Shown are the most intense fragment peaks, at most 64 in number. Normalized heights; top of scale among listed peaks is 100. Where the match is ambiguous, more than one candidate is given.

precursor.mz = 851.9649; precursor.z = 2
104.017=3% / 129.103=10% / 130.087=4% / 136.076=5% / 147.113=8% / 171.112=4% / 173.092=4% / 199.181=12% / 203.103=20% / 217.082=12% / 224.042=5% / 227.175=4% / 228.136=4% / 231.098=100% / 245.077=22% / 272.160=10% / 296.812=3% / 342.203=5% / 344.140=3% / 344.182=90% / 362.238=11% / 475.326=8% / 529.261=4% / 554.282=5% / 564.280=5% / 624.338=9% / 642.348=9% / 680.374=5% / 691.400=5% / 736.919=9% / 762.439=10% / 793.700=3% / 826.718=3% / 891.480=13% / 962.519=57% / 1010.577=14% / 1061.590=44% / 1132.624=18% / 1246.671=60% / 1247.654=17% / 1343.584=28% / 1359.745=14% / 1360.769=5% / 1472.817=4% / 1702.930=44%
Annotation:
- 147.113: y1 +K
- 362.238: y3 +SK
- 475.326: y4 +L
- 691.400: y6 +SE
- 762.439: y7 +A
- 891.480: y8 +E
- 962.519: y9 +A
- 1061.590: y10 +V
- 1132.624: y11 +A
- 1246.671: y12 +N
- 1359.745: y13 +I
- 680.374: y13++
- 1472.817: y14 +L
- 736.919: y14++
- 231.098: b2 +TE
- 344.182: b3 +L
- 642.348: b6 +INA
- 129.103: y1-H2O
- 130.087: y1-NH3
- 554.282: b5-NH3
- 624.338: b6-H2O
- 203.103: a2
- 1702.930: p
- 171.112: internal AV
- 199.181: internal LI-CO
- 217.082: internal SE
- 227.175: internal LI
- 228.136: internal IN
Proposed sequence: TELINAVAEASELSKK - firm
Formula: C73H127N19O27
Error: +0.2 ppm
Explained intensity: 81%
Protein match: DNA-binding protein HU 1 (hbs, P08821)
Measured neutral mass: 1701.915 Da

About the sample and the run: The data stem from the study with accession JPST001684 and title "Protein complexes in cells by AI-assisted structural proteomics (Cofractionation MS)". Sample origin: Bacillus subtilis subsp. subtilis str. 168. Experimental condition: strain: 168. Protease for the digest: trypsin. The mass spectrometer was Q Exactive.